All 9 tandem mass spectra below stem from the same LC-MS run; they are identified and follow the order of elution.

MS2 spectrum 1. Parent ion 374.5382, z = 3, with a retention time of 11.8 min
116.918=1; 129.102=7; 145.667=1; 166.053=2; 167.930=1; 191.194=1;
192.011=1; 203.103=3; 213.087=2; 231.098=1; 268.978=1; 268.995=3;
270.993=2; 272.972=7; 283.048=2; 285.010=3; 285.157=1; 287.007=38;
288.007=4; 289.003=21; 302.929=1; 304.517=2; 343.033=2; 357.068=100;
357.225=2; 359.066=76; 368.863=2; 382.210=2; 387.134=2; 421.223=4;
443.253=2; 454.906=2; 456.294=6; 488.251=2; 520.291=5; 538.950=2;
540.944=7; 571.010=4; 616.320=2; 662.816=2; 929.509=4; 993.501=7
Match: KTEDKVRVM[Oxidation]
Est. probability: 0.90
PTMs: oxidation on M9 | Chemical formula: C46H84N14O16S | Calculated mass: 1120.5910 Da | Bond coverage: 5 of 8 | Order taken from the database: T2-E3, D4-K5, R7-V8
Annotation:
| m/z | ion |
|---|---|
| 166.053 | y1 |
| 421.223 | y3 |
| 520.291 | y4 |
| 382.210 | y6(2+) |
| 993.501 | y8 |
| 357.225 | y3-CH4SO |
| 456.294 | y4-CH4SO |
| 929.509 | y8-CH4SO |
| 488.251 | y8-H2O(2+) |
| 368.863 | prec-NH3(3+) |

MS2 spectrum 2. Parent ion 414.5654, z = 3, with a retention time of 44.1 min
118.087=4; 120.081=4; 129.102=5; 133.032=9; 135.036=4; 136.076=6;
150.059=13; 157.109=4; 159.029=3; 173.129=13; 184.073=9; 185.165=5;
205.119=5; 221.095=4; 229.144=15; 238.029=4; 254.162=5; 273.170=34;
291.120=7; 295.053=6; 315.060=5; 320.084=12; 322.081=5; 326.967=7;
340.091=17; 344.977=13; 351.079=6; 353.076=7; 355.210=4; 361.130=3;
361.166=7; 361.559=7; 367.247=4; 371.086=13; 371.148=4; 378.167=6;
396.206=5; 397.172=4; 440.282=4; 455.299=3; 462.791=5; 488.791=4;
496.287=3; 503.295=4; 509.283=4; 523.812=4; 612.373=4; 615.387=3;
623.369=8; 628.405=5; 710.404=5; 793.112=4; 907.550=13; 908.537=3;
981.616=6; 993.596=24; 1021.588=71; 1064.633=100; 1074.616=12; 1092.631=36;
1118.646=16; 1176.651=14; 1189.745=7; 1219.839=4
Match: RPIEGRVVNAM
Est. probability: 0.99
PTMs: none | Chemical formula: C52H92N18O15S | Calculated mass: 1240.6710 Da | Bond coverage: 7 of 10 | Order taken from the database: R1-P2, G5-R6
Annotation:
| m/z | ion |
|---|---|
| 150.059 | y1 |
| 221.095 | y2 |
| 254.162 | b2 |
| 367.247 | b3 |
| 496.287 | b4 |
| 355.210 | b6(2+) |
| 907.550 | b8 |
| 1021.588 | b9 |
| 1092.631 | b10 |
| 1074.616 | b10-H2O |
| 993.596 | a9 |
| 1064.633 | a10 |

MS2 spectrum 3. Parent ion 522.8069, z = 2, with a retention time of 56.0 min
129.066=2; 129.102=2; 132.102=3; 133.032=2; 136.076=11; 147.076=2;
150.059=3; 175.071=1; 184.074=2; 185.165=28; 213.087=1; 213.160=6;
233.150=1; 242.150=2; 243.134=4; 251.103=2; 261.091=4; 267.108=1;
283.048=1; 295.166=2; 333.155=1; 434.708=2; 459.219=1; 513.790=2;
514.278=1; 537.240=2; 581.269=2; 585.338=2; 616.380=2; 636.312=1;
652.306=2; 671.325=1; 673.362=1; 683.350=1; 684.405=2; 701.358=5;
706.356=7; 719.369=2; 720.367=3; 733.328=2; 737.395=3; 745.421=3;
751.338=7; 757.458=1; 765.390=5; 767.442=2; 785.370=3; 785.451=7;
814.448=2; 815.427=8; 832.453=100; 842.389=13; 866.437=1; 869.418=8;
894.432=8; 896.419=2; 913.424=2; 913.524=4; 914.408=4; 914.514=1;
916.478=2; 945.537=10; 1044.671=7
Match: VISERVTQL
Est. probability: 0.99
PTMs: none | Chemical formula: C45H81N13O15 | Calculated mass: 1043.5975 Da | Bond coverage: 8 of 8 | Order taken from the database: none
Annotation:
| m/z | ion |
|---|---|
| 132.102 | y1 |
| 616.380 | y5 |
| 745.421 | y6 |
| 832.453 | y7 |
| 945.537 | y8 |
| 213.160 | b2 |
| 585.338 | b5 |
| 684.405 | b6 |
| 785.451 | b7 |
| 242.150 | y2-H2O |
| 243.134 | y2-NH3 |
| 814.448 | y7-H2O |
| 815.427 | y7-NH3 |
| 767.442 | b7-H2O |
| 185.165 | a2 |
| 757.458 | a7 |
Apparently also in the isolation window: SSYSRALEM/2 at m/z 522.25, with y1 150.059, b2 175.071, b5 581.269, b6 652.306, y6 706.356, b7 765.390, y7 869.418, b8 894.432

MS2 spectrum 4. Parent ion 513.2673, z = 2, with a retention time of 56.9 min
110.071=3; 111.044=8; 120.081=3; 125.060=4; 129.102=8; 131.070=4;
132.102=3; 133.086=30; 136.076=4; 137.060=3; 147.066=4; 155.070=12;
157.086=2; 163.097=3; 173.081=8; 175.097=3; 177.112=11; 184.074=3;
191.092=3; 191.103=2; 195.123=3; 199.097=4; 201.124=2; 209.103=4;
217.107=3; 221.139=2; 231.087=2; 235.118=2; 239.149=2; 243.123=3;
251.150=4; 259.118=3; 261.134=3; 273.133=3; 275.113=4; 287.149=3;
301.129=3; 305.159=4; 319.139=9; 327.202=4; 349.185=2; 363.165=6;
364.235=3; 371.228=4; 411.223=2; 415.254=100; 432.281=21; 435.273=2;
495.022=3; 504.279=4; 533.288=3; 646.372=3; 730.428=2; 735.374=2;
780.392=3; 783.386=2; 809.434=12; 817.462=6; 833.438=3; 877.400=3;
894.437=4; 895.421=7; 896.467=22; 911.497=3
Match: LHIATEDNI
Est. probability: 0.90
PTMs: none | Chemical formula: C44H72N12O16 | Calculated mass: 1024.5189 Da | Bond coverage: 5 of 8 | Order taken from the database: L1-H2, T5-D7
Annotation:
| m/z | ion |
|---|---|
| 132.102 | y1 |
| 251.150 | b2 |
| 364.235 | b3 |
| 435.273 | b4 |
| 780.392 | b7 |
| 894.437 | b8 |
| 895.421 | y8-NH3 |
| 877.400 | b8-NH3 |
| 110.071 | imm. H |

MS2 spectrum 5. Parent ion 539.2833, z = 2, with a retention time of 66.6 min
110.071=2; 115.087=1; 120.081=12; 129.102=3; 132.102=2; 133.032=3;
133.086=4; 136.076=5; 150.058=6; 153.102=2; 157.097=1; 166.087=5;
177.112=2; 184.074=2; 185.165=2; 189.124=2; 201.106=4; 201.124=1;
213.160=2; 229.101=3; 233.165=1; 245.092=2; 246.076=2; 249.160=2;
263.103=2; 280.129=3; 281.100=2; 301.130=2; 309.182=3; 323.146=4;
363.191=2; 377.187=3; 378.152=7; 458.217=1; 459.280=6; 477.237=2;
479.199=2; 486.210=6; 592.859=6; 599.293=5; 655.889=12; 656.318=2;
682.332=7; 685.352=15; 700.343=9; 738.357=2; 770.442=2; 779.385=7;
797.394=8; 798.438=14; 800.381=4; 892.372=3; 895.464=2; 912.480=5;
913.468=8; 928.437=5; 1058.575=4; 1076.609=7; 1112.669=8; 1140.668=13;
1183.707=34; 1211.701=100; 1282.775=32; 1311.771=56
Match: KPISDSGINF
Est. probability: 0.90
PTMs: none | Chemical formula: C48H76N12O16 | Calculated mass: 1076.5502 Da | Bond coverage: 3 of 9 | Order taken from the database: K1-G7
Annotation:
| m/z | ion |
|---|---|
| 166.087 | y1 |
| 280.129 | y2 |
| 685.352 | b7 |
| 798.438 | b8 |
| 912.480 | b9 |
| 263.103 | y2-NH3 |
| 770.442 | a8 |
| 120.081 | imm. F |
Apparently also in the isolation window: ANHYITPMM/2 at m/z 539.25, with y1 150.058, y2 281.100, b3 323.146, y3 378.152, y4 479.199, b4 486.210, b5 599.293, b6 700.343, b7 797.394, b8 928.437

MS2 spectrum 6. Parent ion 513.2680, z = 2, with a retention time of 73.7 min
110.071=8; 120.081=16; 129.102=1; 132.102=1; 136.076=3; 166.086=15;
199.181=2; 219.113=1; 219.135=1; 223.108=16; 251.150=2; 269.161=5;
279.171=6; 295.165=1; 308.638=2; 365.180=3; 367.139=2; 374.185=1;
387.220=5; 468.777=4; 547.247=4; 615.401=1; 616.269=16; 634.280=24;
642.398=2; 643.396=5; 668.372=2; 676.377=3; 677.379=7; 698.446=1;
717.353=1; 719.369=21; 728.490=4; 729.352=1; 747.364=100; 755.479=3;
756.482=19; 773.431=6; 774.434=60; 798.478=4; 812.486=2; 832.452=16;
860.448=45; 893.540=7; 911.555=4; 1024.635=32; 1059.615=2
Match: RSSSESLIF
Est. probability: 0.95
PTMs: none | Chemical formula: C44H72N12O16 | Calculated mass: 1024.5189 Da | Bond coverage: 4 of 8 | Order taken from the database: R1-E5
Annotation:
| m/z | ion |
|---|---|
| 166.086 | y1 |
| 279.171 | y2 |
| 547.247 | b5 |
| 634.280 | b6 |
| 747.364 | b7 |
| 374.185 | b7(2+) |
| 860.448 | b8 |
| 616.269 | b6-H2O |
| 308.638 | b6-H2O(2+) |
| 729.352 | b7-H2O |
| 365.180 | b7-H2O(2+) |
| 719.369 | a7 |
| 832.452 | a8 |
| 120.081 | imm. F |

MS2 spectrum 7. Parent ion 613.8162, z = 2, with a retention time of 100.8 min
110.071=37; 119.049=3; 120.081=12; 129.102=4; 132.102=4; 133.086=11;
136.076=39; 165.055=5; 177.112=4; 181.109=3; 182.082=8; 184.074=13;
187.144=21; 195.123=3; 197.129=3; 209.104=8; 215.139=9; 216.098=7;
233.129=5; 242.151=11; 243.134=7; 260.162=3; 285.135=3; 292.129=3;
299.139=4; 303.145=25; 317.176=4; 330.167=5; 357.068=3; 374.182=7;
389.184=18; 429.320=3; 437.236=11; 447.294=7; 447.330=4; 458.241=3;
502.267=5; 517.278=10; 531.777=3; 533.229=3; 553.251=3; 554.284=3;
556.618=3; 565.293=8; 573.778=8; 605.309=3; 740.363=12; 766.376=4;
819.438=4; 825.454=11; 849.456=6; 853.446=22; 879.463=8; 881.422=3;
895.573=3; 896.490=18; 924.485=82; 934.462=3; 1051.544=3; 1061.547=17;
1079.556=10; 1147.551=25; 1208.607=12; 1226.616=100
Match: RPWNWIAHF
Est. probability: 0.99
PTMs: none | Chemical formula: C61H79N17O11 | Calculated mass: 1225.6145 Da | Bond coverage: 5 of 8 | Order taken from the database: R1-N4
Annotation:
| m/z | ion |
|---|---|
| 303.145 | y2 |
| 374.182 | y3 |
| 554.284 | b4 |
| 740.363 | b5 |
| 853.446 | b6 |
| 924.485 | b7 |
| 1061.547 | b8 |
| 285.135 | y2-H2O |
| 825.454 | a6 |
| 896.490 | a7 |
| 1226.616 | prec |
| 110.071 | imm. H |
| 120.081 | imm. F |

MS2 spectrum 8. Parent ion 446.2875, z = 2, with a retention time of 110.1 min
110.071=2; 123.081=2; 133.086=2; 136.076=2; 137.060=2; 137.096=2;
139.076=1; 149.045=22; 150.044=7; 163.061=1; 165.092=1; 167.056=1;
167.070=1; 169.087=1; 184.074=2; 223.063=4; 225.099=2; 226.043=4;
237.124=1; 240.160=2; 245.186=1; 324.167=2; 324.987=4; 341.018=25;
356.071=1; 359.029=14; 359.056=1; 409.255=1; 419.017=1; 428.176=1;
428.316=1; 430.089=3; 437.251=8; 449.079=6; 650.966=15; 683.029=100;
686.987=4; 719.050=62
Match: HSVLPLLL
Est. probability: 0.85
PTMs: none | Chemical formula: C43H74N10O10 | Calculated mass: 890.5589 Da | Bond coverage: 4 of 7 | Order taken from the database: H1-S2, P5-L6
Annotation:
| m/z | ion |
|---|---|
| 245.186 | y2 |
| 225.099 | b2 |
| 324.167 | b3 |
| 437.251 | b4 |
| 409.255 | a4 |
| 110.071 | imm. H |

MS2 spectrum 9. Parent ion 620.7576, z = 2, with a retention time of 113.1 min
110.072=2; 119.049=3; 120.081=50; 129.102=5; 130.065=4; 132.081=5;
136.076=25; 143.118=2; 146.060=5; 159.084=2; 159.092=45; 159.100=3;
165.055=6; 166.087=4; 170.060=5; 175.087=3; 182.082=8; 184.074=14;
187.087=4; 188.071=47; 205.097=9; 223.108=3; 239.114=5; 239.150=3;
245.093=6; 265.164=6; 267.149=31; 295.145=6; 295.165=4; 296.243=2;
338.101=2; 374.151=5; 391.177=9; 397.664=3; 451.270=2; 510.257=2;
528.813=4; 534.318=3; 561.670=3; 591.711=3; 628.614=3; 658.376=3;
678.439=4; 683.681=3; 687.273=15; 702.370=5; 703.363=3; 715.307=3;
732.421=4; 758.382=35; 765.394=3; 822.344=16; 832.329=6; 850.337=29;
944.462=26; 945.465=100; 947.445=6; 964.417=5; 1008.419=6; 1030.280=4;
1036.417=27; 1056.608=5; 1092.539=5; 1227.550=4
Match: THDEGFYWW
Est. probability: 0.99
PTMs: none | Chemical formula: C61H69N13O16 | Calculated mass: 1239.4985 Da | Bond coverage: 4 of 8 | Order taken from the database: T1-H2, D3-F6
Annotation:
| m/z | ion |
|---|---|
| 205.097 | y1 |
| 391.177 | y2 |
| 239.114 | b2 |
| 687.273 | b6 |
| 850.337 | b7 |
| 1036.417 | b8 |
| 187.087 | y1-H2O |
| 832.329 | b7-H2O |
| 822.344 | a7 |
| 1008.419 | a8 |
| 110.072 | imm. H |
| 120.081 | imm. F |
| 136.076 | imm. Y |
| 159.092 | imm. W |

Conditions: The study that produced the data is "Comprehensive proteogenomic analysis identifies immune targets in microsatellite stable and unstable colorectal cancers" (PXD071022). Species: Homo sapiens. Sample details: material: primary tumor tissue (colon); clinical group: colorectal adenocarcinoma; extract: HLA class I peptides (W6/32 immunoprecipitation). Protease: none. Instrument: Orbitrap Ascend.